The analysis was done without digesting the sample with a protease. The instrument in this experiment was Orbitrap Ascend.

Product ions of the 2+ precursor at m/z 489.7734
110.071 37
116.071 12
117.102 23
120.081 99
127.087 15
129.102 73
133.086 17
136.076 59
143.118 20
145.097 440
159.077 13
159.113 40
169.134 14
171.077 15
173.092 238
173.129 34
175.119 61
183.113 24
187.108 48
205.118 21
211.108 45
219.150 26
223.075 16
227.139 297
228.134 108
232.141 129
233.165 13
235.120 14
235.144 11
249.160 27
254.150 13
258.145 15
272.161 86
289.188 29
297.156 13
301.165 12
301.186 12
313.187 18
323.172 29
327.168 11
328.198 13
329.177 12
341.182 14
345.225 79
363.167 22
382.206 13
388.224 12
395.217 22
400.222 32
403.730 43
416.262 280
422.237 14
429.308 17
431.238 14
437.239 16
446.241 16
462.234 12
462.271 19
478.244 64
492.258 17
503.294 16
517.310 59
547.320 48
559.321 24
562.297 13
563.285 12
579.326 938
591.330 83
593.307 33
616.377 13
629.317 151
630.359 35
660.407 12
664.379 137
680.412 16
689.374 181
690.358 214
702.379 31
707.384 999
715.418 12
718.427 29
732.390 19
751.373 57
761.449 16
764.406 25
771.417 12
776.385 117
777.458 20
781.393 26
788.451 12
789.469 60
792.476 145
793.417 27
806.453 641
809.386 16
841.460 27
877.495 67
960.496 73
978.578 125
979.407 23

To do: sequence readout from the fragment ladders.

The precursor appears at m/z 489.7734 with charge 2+; its neutral mass is 977.532 Da.

Beginning at water plus a proton (19.018), read the y ions from the C-terminus:
y1 175.119: +156.101 = R
y2 232.141: +57.022 = G
y3 345.225: +113.084 = L/I
y4 416.262: +71.037 = A
y5 579.326: +163.064 = Y
y6 707.384: +128.058 = Q
y7 806.453: +99.069 = V
y8 877.495: +71.042 = A
Remaining mass between the last y ion and MH+: 101.04 = T

The b series is read from the N-terminus and starts from a proton (1.007):
b2 173.092: +172.085 = a mass that would fit A + T
b3 272.161: +99.069 = V
b4 400.222: +128.061 = Q
b5 563.285: +163.063 = Y

matched_peptide = TAVQYAIGR; calculated_mass = 977.529 Da. Telling L from I takes more than these masses.

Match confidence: 99%
Explained peaks: 175.119 y1; 232.141 y2; 345.225 y3; 416.262 y4; 579.326 y5; 707.384 y6; 806.453 y7; 403.730 y7(2+); 877.495 y8; 173.092 b2; 272.161 b3; 400.222 b4; 563.285 b5; 328.198 y3-17; 562.297 y5-17; 690.358 y6-17; 395.217 y7-17(2+); 254.150 b3-18; 382.206 b4-18; 145.097 a2; 228.134 internal VQ; 363.167 internal QYA; 462.234 internal AVQY; 136.076 immonium Y